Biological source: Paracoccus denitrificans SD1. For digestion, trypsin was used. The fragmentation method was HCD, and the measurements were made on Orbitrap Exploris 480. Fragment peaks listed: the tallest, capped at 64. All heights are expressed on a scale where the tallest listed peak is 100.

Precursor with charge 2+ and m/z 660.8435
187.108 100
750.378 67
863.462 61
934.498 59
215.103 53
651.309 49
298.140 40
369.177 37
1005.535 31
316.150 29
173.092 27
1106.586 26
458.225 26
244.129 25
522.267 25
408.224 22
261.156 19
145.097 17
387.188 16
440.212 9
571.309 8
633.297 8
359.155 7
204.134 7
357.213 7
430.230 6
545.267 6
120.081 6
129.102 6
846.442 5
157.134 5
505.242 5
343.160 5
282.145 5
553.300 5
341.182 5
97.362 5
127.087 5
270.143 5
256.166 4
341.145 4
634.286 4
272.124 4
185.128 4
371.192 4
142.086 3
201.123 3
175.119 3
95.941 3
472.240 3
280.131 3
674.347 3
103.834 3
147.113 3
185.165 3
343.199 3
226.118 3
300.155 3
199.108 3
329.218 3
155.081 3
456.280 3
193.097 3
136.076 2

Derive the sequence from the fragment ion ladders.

With m/z 660.8435 and charge 2+, the precursor has a neutral mass of 1319.672 Da.

y ladder (C-terminus first), start = water + proton (19.018):
y1 147.113: +128.095 = K
y2 204.134: +57.021 = G
y3 261.156: +57.022 = G
y4 408.224: +147.068 = F
y5 522.267: +114.043 = N
y6 651.309: +129.042 = E
y7 750.378: +99.069 = V
y8 863.462: +113.084 = L/I
y9 934.498: +71.036 = A
y10 1005.535: +71.037 = A
y11 1106.586: +101.051 = T
Interval from the last y ion to the full peptide (MH+): 214.09 = a mass that would fit D + V

Reading from the N-terminal end, the b series starts at a proton (1.007):
b2 215.103: +214.096 = a mass that would fit D + V
b3 316.150: +101.047 = T
b4 387.188: +71.038 = A
b5 458.225: +71.037 = A
b6 571.309: +113.084 = L/I

So far the sequence reads [214.096 Da]TAALVENFGGK, with masses in place of the unread parts. L = Leu or Ile.

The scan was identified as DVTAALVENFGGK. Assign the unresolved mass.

DV weighs 214.095, for the gap of 214.096.
The whole peptide comes to 1319.672 Da, against 1319.672 measured.

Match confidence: very strong, 99%
Fragment assignments:
- immonium F, 120.081
- y1-H2O, 129.102
- int(TA-CO), 145.097
- y1, 147.113
- int(TA-H2O), 155.081
- int(AL-CO), 157.134
- int(TA), 173.092
- int(AL), 185.128
- a2, 187.108
- int(VT), 201.123
- y2, 204.134
- b2, 215.103
- y3-NH3, 244.129
- int(AAL), 256.166
- y3, 261.156
- b3-H2O, 298.140
- b3, 316.150
- int(VEN), 343.160
- int(VTAA), 343.199
- int(TAAL), 357.213
- b4-H2O, 369.177
- b4, 387.188
- y4, 408.224
- a5, 430.230
- b5-H2O, 440.212
- b5, 458.225
- y5-NH3, 505.242
- y5, 522.267
- b6-H2O, 553.300
- b6, 571.309
- y6-H2O, 633.297
- y6-NH3, 634.286
- y6, 651.309
- y7, 750.378
- y8-NH3, 846.442
- y8, 863.462
- y9, 934.498
- y10, 1005.535
- y11, 1106.586